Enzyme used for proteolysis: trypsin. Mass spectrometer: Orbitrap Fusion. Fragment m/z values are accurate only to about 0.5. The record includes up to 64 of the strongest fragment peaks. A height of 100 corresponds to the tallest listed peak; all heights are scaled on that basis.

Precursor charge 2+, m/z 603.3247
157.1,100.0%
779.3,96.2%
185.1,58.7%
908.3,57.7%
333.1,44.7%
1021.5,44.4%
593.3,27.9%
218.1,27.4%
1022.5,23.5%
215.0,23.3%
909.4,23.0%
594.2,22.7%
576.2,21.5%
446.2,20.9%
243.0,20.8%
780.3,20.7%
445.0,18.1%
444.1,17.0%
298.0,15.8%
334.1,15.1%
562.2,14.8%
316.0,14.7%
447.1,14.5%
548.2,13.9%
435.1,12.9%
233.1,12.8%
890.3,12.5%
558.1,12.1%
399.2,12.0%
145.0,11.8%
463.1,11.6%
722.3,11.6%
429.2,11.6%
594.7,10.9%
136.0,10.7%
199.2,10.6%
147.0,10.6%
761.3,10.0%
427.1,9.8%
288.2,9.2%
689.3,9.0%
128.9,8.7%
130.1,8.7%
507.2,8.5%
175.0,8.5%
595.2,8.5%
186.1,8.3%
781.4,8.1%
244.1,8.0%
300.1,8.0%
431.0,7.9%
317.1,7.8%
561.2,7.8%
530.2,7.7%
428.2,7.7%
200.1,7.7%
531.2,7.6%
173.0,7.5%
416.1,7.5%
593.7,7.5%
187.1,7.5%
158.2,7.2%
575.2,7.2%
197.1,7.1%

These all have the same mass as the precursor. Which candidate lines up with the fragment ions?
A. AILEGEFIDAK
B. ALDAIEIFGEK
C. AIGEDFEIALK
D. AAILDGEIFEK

A
b and y ions with a match: 12 for A, 7 for B, 4 for C and 3 for D.

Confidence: 99%
Fragment annotation:
147.0,y1
157.1,a2
185.1,b2
218.1,y2
333.1,y3
399.2,a4
427.1,b4
429.2,y4-NH3
446.2,y4
575.2,y5-H2O
576.2,y5-NH3
593.3,y5
722.3,y6
761.3,y7-H2O
779.3,y7
780.3,y7+i
890.3,y8-H2O
908.3,y8
909.4,y8+i
1021.5,y9
1022.5,y9+i